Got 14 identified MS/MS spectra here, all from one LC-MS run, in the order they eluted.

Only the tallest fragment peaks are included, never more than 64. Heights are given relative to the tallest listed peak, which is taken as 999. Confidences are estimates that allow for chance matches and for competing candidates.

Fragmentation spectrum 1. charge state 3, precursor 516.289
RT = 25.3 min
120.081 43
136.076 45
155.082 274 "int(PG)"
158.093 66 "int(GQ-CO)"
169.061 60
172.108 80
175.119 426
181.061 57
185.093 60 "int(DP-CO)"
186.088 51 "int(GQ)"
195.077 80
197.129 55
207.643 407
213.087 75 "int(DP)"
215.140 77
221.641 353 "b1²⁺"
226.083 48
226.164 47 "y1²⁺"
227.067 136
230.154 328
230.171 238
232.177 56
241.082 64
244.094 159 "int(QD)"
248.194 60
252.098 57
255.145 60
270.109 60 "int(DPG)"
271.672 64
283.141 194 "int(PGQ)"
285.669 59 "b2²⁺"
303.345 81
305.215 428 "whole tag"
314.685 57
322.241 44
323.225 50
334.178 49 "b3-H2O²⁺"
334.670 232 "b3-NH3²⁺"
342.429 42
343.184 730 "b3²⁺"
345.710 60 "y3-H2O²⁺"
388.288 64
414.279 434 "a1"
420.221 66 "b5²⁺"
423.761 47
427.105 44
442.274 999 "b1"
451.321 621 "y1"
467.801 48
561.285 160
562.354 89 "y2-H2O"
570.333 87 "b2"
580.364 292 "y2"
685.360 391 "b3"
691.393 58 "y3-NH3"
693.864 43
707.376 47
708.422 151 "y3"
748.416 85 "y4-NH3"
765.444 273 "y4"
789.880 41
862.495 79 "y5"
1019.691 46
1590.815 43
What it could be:
1. [+304.2071]-HQDPGQEK[+304.2071], 99%
PTMs: a TMTpro tag on the N-terminus and a TMTpro tag on K8
Molecular formula: C54[13C]14H109N15[15N]4O21
Protein match: Rho GTPase-activating protein 12 (Arhgap12, D3ZDI5)
Precursor neutral mass: 1545.845 Da

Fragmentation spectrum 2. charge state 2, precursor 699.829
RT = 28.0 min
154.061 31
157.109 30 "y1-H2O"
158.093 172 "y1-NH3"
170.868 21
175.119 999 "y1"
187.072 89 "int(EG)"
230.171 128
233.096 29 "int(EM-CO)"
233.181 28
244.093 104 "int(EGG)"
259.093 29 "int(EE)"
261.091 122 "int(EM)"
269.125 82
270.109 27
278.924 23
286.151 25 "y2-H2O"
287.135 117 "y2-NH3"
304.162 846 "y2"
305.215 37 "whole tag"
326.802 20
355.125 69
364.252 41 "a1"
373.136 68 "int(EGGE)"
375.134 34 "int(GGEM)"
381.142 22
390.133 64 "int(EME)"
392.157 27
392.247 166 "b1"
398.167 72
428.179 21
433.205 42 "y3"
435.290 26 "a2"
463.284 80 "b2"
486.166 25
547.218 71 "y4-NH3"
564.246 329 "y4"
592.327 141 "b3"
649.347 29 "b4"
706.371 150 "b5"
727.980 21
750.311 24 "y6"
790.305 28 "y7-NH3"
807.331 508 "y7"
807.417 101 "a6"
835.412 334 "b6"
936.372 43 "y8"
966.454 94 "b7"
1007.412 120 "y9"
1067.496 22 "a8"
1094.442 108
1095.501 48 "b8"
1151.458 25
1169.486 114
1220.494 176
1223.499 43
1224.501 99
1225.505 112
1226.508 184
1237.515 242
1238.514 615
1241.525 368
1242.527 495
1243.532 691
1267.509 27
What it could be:
1. [+304.2071]-SAEGGEMEER, 99%
PTMs: a TMTpro tag on the N-terminus
Molecular formula: C49[13C]7H92N14[15N]2O23S
Protein match: Plasma membrane calcium-transporting ATPase 3 (Atp2b3, Q64568)
Precursor neutral mass: 1397.643 Da

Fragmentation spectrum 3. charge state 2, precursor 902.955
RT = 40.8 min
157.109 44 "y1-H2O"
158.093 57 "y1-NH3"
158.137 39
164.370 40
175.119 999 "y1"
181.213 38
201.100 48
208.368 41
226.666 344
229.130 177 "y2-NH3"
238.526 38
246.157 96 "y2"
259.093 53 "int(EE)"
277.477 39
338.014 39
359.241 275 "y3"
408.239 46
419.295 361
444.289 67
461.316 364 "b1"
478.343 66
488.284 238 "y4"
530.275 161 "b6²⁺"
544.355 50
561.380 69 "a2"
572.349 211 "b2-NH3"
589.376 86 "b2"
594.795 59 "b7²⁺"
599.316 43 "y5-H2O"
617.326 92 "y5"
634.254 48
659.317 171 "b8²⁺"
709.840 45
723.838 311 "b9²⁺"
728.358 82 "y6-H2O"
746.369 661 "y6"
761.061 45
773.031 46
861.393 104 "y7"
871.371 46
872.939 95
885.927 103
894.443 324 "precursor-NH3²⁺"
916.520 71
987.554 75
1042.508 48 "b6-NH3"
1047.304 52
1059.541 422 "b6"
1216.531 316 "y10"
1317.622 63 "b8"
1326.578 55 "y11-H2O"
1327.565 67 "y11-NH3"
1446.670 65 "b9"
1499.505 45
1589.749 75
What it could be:
1. [+304.2071]-RQPEEDEEELAR, 99%
PTMs: a TMTpro tag on the N-terminus
Molecular formula: C68[13C]7H122N20[15N]2O29
Protein match: AP-3 complex subunit delta-1 (Ap3d1, F7F0K5)
Precursor neutral mass: 1803.895 Da

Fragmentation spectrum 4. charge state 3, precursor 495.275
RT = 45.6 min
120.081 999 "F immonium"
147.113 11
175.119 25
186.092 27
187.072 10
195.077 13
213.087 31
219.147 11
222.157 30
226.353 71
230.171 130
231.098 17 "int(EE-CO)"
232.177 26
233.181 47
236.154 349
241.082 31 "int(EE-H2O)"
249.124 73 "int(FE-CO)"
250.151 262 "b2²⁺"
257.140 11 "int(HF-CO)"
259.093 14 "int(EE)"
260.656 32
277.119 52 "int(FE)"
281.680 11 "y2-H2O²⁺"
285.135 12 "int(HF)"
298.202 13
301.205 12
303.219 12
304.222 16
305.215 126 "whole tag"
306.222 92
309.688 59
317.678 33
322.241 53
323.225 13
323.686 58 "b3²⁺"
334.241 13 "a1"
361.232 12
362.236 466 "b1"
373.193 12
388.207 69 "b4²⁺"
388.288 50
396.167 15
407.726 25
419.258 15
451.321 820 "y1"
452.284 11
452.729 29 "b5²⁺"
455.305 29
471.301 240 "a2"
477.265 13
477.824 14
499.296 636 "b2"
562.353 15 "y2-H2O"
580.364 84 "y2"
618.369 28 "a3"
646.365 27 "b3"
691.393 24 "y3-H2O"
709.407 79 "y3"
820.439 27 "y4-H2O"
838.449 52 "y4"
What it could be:
1. [+304.2071]-GHFEEEK[+304.2071], 99%
PTMs: a TMTpro tag on the N-terminus and a TMTpro tag on K7
Molecular formula: C54[13C]14H104N12[15N]4O20
Protein match: Nuclear mitotic apparatus protein 1 (Numa1, F1LW91)
Precursor neutral mass: 1482.803 Da

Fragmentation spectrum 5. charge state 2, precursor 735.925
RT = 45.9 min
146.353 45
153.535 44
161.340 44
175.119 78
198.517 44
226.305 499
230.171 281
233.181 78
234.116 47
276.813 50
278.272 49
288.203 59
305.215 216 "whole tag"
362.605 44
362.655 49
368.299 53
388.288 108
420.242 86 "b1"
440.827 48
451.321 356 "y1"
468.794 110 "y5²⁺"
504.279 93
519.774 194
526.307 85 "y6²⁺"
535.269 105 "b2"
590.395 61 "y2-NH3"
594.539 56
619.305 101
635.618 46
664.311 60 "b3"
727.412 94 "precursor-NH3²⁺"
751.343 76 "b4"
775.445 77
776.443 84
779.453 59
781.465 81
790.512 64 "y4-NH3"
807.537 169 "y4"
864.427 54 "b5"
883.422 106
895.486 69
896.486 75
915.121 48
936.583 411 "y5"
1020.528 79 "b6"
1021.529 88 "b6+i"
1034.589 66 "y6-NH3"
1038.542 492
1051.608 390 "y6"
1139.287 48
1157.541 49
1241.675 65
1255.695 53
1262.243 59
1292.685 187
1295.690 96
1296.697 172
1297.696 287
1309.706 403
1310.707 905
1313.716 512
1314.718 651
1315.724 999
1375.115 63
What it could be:
1. [+304.2071]-DDESLRK[+304.2071], 98%
PTMs: a TMTpro tag on the N-terminus and a TMTpro tag on K7
Molecular formula: C50[13C]14H109N13[15N]4O21
Protein match: Rho GDP-dissociation inhibitor 1 (Arhgdia, Q5XI73)
Precursor neutral mass: 1469.835 Da

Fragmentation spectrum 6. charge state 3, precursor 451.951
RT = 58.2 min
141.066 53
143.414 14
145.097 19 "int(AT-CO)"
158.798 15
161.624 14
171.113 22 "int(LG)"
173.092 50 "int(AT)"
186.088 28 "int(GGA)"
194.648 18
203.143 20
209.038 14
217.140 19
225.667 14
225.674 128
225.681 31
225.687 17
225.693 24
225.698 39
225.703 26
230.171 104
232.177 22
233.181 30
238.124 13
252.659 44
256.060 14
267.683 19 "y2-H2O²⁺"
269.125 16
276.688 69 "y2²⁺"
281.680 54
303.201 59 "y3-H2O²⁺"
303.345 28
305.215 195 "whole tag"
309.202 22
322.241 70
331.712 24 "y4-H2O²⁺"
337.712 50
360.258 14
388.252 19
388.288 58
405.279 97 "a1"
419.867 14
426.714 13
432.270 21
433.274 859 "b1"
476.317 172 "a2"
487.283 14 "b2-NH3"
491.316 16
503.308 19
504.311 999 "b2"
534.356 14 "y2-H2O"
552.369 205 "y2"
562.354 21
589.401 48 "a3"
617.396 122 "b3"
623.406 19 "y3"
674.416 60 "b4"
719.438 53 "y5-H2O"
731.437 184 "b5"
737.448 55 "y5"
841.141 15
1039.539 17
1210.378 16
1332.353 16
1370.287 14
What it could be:
1. [+304.2071]-QALGGATK[+304.2071], 99%
PTMs: a TMTpro tag on the N-terminus and a TMTpro tag on K8
Molecular formula: C47[13C]14H106N12[15N]4O17
Precursor neutral mass: 1352.831 Da

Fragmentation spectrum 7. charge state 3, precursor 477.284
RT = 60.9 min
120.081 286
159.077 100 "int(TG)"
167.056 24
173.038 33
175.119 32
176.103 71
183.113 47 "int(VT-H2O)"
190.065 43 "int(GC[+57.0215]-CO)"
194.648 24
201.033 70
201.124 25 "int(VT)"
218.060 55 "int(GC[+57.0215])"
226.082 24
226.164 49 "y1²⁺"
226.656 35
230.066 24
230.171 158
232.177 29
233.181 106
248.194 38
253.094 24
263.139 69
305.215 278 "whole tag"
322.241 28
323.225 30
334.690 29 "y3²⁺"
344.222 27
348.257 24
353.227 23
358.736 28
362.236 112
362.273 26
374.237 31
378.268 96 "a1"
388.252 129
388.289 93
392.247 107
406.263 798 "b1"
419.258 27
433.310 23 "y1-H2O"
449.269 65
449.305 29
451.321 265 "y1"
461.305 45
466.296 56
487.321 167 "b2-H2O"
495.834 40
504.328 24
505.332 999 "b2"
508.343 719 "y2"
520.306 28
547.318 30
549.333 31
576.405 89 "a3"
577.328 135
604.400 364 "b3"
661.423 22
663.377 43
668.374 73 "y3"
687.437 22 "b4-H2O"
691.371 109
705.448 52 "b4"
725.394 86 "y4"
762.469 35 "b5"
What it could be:
1. [+304.2071]-TVVTGC[+57.0215]GK[+304.2071], 99%
PTMs: a TMTpro tag on the N-terminus, carbamidomethylation on C6 and a TMTpro tag on K8
Molecular formula: C49[13C]14H110N12[15N]4O18S
Protein match: CD151 antigen (Cd151, Q9QZA6)
Precursor neutral mass: 1428.830 Da

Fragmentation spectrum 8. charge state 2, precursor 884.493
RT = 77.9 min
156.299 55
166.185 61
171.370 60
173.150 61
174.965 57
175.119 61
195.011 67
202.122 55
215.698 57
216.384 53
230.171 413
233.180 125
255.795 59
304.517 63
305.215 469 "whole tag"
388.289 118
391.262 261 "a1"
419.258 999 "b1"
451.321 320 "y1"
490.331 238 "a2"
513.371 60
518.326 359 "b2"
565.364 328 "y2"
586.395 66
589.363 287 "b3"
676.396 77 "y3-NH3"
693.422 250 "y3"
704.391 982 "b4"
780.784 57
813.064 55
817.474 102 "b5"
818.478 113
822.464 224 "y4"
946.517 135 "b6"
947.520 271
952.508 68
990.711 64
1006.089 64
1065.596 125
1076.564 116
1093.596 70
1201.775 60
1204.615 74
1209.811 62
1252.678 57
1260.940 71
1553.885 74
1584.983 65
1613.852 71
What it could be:
1. [+304.2071]-NVADLEEQNK[+304.2071], 99%
PTMs: a TMTpro tag on the N-terminus and a TMTpro tag on K10
Molecular formula: C63[13C]14H128N16[15N]4O26
Protein match: MTCL family member 3 (Mtcl3, A0ABK0L8H3)
Precursor neutral mass: 1766.971 Da

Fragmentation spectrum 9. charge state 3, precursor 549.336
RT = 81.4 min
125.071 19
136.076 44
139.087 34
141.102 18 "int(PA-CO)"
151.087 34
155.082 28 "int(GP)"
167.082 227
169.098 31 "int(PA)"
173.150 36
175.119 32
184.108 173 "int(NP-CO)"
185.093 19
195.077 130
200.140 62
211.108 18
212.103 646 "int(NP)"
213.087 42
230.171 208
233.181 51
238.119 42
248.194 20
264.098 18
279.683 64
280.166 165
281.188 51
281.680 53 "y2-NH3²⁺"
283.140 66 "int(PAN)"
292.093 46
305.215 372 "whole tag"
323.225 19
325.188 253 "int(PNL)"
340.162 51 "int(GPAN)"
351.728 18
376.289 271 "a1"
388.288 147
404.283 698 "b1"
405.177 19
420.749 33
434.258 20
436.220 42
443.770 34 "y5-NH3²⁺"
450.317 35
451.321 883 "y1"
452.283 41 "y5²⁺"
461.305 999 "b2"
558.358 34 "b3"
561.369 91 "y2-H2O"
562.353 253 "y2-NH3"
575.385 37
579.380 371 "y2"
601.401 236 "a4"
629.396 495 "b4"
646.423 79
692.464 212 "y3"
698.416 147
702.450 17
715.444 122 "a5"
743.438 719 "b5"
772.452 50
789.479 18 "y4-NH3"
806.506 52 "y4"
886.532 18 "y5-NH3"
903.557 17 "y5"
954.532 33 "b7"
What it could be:
1. [+304.2071]-VGPANPNLQK[+304.2071], 99%
PTMs: a TMTpro tag on the N-terminus and a TMTpro tag on K10
Molecular formula: C61[13C]14H126N16[15N]4O20
Protein match: Carbonic anhydrase 1 (Ca1, B0BNN3)
Precursor neutral mass: 1644.986 Da

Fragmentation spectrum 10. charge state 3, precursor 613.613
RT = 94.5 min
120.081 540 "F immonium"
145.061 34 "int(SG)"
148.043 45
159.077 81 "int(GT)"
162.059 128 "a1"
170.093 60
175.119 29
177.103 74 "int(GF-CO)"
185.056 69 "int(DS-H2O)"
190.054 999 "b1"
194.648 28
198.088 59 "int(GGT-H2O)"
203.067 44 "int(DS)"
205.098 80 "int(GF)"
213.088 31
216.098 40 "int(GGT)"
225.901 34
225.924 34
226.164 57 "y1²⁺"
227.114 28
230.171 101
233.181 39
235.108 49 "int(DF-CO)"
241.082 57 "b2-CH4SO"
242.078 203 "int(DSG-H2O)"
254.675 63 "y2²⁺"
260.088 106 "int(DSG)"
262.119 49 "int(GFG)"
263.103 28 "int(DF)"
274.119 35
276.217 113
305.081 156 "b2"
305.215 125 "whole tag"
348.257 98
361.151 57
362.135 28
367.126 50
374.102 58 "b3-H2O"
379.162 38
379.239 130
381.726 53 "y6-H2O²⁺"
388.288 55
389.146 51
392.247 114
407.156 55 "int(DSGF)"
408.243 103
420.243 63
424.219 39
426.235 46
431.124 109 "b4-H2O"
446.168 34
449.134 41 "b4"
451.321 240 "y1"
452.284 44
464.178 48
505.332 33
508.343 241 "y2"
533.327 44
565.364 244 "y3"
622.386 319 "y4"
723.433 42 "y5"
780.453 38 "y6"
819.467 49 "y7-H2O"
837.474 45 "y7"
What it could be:
1. [+42.0106]-M[+15.9949]DSGFGSDFGGTGGGK[+304.2071], 99%
PTMs: acetylation on the N-terminus, oxidation on M1 and a TMTpro tag on K16
Molecular formula: C71[13C]7H116N18[15N]2O29S
Protein match: Mitochondrial import inner membrane translocase subunit Tim13 (Timm13, P62076)
Precursor neutral mass: 1837.817 Da

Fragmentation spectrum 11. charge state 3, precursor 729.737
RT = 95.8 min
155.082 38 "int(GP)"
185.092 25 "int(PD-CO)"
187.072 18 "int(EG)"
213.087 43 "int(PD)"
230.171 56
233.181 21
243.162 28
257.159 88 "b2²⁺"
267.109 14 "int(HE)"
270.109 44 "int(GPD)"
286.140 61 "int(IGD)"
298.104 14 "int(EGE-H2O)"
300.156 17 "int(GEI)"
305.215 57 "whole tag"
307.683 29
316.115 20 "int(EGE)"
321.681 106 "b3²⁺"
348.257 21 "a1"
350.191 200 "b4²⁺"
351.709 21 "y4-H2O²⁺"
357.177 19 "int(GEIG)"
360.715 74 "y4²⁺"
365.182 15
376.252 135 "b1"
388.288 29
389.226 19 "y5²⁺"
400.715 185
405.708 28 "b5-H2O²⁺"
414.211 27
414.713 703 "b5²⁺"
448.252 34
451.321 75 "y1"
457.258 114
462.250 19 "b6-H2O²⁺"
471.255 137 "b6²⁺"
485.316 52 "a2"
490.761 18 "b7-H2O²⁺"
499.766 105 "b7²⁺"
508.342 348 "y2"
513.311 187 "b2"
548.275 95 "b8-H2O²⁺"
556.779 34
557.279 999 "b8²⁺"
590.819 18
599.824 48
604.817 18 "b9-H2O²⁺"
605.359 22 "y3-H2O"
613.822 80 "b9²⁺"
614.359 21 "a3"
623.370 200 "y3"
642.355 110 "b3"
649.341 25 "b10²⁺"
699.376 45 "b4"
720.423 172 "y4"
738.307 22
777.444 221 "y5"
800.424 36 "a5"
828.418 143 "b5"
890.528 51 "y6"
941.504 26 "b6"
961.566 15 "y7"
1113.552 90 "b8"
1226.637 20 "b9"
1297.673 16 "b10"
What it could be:
1. [+304.2071]-AHEGEIGDLALGPDGK[+304.2071], 99%
PTMs: a TMTpro tag on the N-terminus and a TMTpro tag on K16
Molecular formula: C83[13C]14H157N21[15N]4O31
Precursor neutral mass: 2186.189 Da

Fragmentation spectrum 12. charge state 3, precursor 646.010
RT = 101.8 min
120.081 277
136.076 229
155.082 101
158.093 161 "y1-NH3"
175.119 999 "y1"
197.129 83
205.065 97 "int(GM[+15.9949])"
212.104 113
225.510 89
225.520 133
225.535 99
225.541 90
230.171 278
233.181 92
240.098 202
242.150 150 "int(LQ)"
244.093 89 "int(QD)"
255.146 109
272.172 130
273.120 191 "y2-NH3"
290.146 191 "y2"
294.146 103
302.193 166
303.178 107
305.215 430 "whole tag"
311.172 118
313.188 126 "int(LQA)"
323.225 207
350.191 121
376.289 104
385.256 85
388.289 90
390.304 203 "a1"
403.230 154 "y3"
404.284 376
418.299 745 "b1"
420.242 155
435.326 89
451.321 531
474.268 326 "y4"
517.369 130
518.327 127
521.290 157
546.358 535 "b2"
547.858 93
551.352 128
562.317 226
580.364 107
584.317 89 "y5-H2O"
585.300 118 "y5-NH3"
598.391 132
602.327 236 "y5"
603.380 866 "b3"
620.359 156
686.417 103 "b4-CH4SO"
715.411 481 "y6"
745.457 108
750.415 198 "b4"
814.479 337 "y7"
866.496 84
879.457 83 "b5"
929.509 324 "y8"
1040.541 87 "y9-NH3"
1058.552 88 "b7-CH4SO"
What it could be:
1. [+304.2071]-LQGM[+15.9949]EQDVLQAIDR, 99%
PTMs: a TMTpro tag on the N-terminus and oxidation on M4
Molecular formula: C75[13C]7H139N21[15N]2O28S
Precursor neutral mass: 1935.008 Da

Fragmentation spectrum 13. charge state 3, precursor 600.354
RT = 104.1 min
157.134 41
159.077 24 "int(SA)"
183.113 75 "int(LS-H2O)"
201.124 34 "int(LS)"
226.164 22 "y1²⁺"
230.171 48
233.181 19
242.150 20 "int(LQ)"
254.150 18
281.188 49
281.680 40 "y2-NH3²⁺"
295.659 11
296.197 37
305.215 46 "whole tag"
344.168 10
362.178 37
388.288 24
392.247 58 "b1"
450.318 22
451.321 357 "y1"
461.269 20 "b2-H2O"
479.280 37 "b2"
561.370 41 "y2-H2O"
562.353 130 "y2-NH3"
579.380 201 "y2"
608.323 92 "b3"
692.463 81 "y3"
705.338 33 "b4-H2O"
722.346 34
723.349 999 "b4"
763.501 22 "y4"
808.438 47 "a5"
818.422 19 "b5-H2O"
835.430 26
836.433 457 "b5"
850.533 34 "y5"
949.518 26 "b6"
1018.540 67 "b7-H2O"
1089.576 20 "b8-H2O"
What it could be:
1. [+304.2071]-SSEDLLSALQK[+304.2071], 99%
PTMs: a TMTpro tag on the N-terminus and a TMTpro tag on K11
Molecular formula: C66[13C]14H137N15[15N]4O26
Precursor neutral mass: 1798.040 Da

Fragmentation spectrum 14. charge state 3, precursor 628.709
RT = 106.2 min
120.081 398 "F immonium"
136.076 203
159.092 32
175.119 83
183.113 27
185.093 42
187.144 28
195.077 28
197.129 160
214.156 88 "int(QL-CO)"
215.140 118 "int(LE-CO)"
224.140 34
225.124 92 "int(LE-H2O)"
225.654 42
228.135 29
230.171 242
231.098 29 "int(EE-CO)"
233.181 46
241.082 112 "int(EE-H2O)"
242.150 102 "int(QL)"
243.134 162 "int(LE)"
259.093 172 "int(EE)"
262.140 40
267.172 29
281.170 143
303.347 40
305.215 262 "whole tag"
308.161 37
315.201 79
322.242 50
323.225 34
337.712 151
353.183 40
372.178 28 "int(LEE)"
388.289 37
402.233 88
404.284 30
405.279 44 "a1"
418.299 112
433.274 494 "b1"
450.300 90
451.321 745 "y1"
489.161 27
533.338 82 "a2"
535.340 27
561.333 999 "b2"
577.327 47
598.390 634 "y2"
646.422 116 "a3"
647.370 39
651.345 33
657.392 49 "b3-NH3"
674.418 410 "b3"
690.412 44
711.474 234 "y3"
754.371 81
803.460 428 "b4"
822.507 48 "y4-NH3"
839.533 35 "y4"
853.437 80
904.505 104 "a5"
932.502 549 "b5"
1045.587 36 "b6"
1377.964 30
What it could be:
1. [+304.2071]-QQLEELQLFK[+304.2071], 99%
PTMs: a TMTpro tag on the N-terminus and a TMTpro tag on K10
Molecular formula: C74[13C]14H144N16[15N]4O24
Protein match: Pseudouridylate synthase 7 homolog (Pus7, A0A8I5ZQ13)
Precursor neutral mass: 1883.105 Da

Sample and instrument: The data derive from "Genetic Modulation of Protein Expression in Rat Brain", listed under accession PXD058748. The biological material was derived from Rattus norvegicus. Enzymatic digestion was performed using trypsin. Which instrument and fragmentation? Orbitrap Fusion and HCD.